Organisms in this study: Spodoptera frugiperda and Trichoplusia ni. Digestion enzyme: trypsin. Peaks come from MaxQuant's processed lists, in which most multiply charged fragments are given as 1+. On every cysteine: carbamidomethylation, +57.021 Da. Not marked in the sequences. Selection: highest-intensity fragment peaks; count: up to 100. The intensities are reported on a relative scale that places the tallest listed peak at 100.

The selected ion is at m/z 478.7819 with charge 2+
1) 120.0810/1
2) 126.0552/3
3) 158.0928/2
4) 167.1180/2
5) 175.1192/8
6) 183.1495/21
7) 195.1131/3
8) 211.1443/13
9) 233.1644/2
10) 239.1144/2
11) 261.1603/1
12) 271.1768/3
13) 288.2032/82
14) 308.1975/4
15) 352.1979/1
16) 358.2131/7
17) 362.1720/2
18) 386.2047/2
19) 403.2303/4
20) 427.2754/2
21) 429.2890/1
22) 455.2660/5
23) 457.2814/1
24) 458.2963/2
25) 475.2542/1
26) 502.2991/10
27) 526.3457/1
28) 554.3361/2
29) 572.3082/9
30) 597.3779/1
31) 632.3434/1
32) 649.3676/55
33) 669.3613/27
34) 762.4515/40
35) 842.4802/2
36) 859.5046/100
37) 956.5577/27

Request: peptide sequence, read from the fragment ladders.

The precursor ion (m/z 478.7819, charge 2+) has a neutral mass of 955.549 Da.

We read the y series from the C-terminus, starting from water plus a proton (19.018):
y1 175.1192: +156.1014 = R
y2 288.2032: +113.0840 = L/I
y3 403.2303: +115.0271 = D
y4 502.2991: +99.0688 = V
y5 649.3676: +147.0685 = F
y6 762.4515: +113.0839 = L/I
y7 859.5046: +97.0531 = P
Taking the last y ion from MH+ leaves 97.05 = P

b series | from N-terminus | start H+ (1.007):
b2 195.1131: +194.1058 = a mass that would fit P + P
b3 308.1975: +113.0844 = L/I
b4 455.2660: +147.0685 = F
b5 554.3361: +99.0701 = V
b6 669.3613: +115.0252 = D
Beyond the last b ion, up to the whole peptide (MH+, less water): 269.18 = possibly L/I + R (order not shown)

The match is the peptide PPLFVDLR. Its calculated mass is 955.549 Da. Note that the steps do not separate L from I.

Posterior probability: 99%
Assignments:
  120.0810 imm. F
  158.0928 y1-NH3+
  167.1180 a2+
  175.1192 y1+
  183.1495 int PL-CO
  195.1131 b2+
  211.1443 int PL
  233.1644 int LF-CO
  261.1603 int LF
  271.1768 y2-NH3+
  288.2032 y2+
  308.1975 b3+
  358.2131 int PLF
  362.1720 int FVD
  386.2047 y3-NH3+
  403.2303 y3+
  455.2660 b4+
  457.2814 int PLFV
  475.2542 int LFVD
  502.2991 y4+
  554.3361 b5+
  572.3082 int PLFVD
  632.3434 y5-NH3+
  649.3676 y5+
  669.3613 b6+
  762.4515 y6+
  842.4802 y7-NH3+
  859.5046 y7+
  956.5577 precursor+